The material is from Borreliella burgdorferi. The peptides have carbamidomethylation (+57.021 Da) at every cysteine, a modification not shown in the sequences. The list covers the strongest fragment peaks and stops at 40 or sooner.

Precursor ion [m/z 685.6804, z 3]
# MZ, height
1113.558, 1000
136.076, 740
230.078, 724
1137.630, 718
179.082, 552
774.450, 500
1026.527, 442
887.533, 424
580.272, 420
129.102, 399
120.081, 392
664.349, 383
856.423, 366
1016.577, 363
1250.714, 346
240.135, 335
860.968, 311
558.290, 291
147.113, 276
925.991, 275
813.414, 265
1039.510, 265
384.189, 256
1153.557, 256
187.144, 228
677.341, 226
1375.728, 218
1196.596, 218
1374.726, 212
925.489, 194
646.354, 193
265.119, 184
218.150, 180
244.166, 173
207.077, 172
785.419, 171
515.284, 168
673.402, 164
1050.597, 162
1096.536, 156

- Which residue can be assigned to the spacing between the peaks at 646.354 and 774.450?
  Gap of 128.096 observed, consistent with residue mass 128.095 for lysine (K).

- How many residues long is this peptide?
  Its length is 16 residues.

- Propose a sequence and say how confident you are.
  [Acetyl]-YEDQNLISYLKDDIKR - 0.90

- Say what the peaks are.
  - 136.08: imm(Y)
- 646.35: y5
- 673.40: y11-18^2
- 774.45: y6
- 860.97: y14^2
- 887.53: y7
- 925.49: y15^2
- 925.99: y15^2+i
- 1050.60: y8
- 1137.63: y9
- 1250.71: y10

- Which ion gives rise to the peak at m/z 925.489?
  The annotation at m/z 925.489 is y15^2, which stands for the last 15 residues (EDQNLISYLKDDIKR), charge 2+.